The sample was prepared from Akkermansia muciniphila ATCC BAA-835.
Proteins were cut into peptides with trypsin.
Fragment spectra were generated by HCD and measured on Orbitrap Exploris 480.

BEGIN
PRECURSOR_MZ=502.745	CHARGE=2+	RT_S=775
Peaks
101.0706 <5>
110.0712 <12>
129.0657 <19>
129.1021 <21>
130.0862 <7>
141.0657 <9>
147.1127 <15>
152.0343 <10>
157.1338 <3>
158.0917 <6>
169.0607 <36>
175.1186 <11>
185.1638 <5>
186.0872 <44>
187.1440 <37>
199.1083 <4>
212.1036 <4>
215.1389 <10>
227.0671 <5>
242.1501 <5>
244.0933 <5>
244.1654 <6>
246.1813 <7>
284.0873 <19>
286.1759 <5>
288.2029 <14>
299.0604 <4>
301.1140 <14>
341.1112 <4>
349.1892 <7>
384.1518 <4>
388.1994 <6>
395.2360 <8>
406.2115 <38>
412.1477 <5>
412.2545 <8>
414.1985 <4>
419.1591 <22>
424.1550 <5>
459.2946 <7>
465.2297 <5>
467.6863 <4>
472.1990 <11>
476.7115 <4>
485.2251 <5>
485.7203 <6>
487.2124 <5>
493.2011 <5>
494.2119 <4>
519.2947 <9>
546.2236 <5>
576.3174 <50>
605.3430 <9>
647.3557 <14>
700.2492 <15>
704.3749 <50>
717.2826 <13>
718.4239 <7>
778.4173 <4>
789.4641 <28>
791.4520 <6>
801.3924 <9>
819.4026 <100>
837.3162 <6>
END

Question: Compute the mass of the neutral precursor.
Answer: (m/z − 1.00728) × 2 = 1003.475 Da.

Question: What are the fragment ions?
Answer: 819.40 is y9+, 576.32 is y6+, 704.37 is y8+, 186.09 is b2+, 406.21 is y4+, 169.06 is b2-NH3+, 129.10 is y1-H2O+, 129.07 is int. GA, 284.09 is b3-NH3+, 147.11 is y1+, 647.36 is y7+, 301.11 is b3+, 801.39 is y9-H2O+, 519.29 is y5+, 246.18 is y2+, 130.09 is y1-NH3+, 349.19 is y3+, 388.20 is y4-H2O+, 158.09 is a2+, 465.23 is y10-H2O++, 412.15 is b5-NH3+, 244.09 is int. QD, 101.07 is immonium Q, 242.15 is int. AGI, 341.11 is b4-NH3+

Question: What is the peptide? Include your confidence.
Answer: GQDGAGIGCVK
Chance of being right: 99%